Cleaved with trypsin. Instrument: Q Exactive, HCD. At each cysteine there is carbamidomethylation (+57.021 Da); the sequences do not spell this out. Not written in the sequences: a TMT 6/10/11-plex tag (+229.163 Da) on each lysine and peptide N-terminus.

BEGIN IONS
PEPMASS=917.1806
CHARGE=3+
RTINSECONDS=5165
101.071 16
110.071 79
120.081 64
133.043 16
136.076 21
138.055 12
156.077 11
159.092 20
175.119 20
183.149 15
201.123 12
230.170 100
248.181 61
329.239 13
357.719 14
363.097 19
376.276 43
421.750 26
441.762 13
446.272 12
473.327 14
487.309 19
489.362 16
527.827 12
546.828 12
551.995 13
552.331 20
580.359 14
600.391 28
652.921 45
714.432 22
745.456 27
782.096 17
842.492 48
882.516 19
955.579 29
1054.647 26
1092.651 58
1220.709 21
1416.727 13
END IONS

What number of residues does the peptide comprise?
24 residues long.

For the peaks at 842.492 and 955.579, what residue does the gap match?
That is a gap of 113.087, so it matches leucine or isoleucine (L/I) (residue mass 113.084).

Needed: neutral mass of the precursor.
2748.520 Da, calculated as (m/z − 1.00728) × 3.

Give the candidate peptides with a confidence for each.
VGTLNQLVSCDLGAPLHSLVITGR 0.99

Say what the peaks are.
175.119: y1; 446.272: y4; 745.456: y7; 882.516: y8; 441.762: y8 2+; 1092.651: y10; 546.828: y10 2+; 1220.709: y12; 329.239: b1; 487.309: b3; 600.391: b4; 714.432: b5; 842.492: b6; 955.579: b7; 1054.647: b8; 1416.727: b11; 201.123: internal SL; 363.097: internal SCD; 101.071: imm. Q; 110.071: imm. H; 133.043: imm. C(cam); 230.170: tag ion